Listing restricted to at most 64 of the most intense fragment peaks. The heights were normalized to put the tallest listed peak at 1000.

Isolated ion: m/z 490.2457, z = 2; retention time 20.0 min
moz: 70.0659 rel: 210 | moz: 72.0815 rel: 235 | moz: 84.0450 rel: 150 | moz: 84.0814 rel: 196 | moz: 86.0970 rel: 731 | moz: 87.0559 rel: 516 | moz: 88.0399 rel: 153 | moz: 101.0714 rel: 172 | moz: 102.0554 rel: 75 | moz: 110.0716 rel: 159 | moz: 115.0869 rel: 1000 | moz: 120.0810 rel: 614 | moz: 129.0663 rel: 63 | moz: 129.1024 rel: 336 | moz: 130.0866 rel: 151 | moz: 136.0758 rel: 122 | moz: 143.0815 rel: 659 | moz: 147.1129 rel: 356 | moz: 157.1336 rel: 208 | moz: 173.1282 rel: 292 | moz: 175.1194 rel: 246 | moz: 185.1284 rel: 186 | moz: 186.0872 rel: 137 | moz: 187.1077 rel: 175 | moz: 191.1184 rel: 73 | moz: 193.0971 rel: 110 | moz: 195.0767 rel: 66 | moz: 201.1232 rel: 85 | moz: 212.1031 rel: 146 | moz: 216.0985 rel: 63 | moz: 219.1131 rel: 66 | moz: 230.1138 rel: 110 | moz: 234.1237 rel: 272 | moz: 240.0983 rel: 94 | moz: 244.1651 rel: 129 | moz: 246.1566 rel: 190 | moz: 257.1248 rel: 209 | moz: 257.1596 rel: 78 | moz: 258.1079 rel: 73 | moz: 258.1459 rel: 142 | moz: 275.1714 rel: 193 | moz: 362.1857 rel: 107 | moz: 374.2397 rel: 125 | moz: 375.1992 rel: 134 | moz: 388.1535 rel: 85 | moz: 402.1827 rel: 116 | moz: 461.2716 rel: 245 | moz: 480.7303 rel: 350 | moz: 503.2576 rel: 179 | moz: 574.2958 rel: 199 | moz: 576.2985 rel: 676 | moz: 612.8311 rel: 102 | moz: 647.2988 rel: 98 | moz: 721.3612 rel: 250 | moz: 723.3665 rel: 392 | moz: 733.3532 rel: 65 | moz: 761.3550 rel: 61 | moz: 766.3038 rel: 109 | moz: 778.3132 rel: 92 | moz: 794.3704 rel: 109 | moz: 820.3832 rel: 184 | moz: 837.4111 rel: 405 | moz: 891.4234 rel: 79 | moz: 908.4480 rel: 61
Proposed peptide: AANFDSVQK (99%)
Elemental formula: C42H66N12O15; Theoretical neutral mass: 978.4771 Da; Precursor mass error: -0.2 ppm; Cleavages seen: 8 of 8; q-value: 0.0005; Precursor neutral mass: 978.477 Da
Annotation: imm V 72.0815 | imm Q-NH3 84.0450 | imm K-NH3 84.0814 | imm N 87.0559 | imm D 88.0399 | imm Q 101.0714 | a2 115.0869 | imm F 120.0810 | y1-H2O 129.1024 | y1-NH3 130.0866 | b2 143.0815 | y1 147.1129 | AN internal 186.0872 | SV internal 187.1077 | b3-NH3 240.0983 | b3 257.1248 | y2-H2O 257.1596 | y2-NH3 258.1459 | y2 275.1714 | y6^2+ 362.1857 | y3 374.2397 | y4 461.2716 | y5 576.2985 | y6 723.3665 | y7-NH3 820.3832 | y7 837.4111 | y8-NH3 891.4234 | y8 908.4480

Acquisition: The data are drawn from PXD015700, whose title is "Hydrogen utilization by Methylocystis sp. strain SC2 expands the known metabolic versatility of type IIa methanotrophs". The sample under study is from Methylocystis hydrogenophila. Cell pellets lysed by sonication in 2% sodium deoxycholate with TCEP at 95 °C, alkylated with iodoacetamide, digested with LysC and trypsin, SDC removed with TFA, C18 desalted; label-free LC-MS/MS on Q Exactive. Recorded for this sample: strain: SC2; material: cells. Protease used: trypsin. The mass spectrometer was Q Exactive.